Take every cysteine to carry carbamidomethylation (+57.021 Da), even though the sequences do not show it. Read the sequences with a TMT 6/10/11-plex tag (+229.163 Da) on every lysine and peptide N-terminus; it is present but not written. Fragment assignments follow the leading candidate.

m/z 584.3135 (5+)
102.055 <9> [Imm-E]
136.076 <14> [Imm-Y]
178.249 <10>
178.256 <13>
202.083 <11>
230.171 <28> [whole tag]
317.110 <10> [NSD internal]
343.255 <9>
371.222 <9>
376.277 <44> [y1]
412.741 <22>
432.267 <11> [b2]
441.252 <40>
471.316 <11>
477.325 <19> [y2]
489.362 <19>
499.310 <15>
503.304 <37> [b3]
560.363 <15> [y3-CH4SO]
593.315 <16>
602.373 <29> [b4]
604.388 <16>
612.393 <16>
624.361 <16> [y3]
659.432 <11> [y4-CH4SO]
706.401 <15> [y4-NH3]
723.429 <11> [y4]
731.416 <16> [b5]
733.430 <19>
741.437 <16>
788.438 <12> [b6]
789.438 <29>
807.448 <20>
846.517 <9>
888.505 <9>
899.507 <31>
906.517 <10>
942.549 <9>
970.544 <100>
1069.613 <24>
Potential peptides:
#1 TTAVEGM[+15.9949]NIYDLLNSDVIVM[+15.9949]TK - high
PTMs: oxidation on M7 and oxidation on M20; Chemical formula: C121[13C]8H215N27[15N]2O42S2; Calculated monoisotopic mass: 2916.5230 Da; Precursor mass error: +2.8 ppm; Intensity explained: 38%; Bonds covered: 9 of 21; From protein: Large ribosomal subunit protein uL4 (rplD, B8G1W7); Residues: 175-196; Taxon: Desulfitobacterium hafniense; Measured neutral mass: 2916.531 Da; Order not fixed by the main ion series: T1-T2, M7-I18

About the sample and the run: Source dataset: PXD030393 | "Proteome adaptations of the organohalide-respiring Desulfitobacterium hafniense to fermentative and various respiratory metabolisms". The sample was taken from Desulfitobacterium hafniense DCB-2. Sample details: strain: DCB-2; material: cells; extract: OFF-Gel peptide fraction; fraction: 01. The protease here was trypsin. Which instrument and fragmentation? Orbitrap Fusion Lumos and HCD.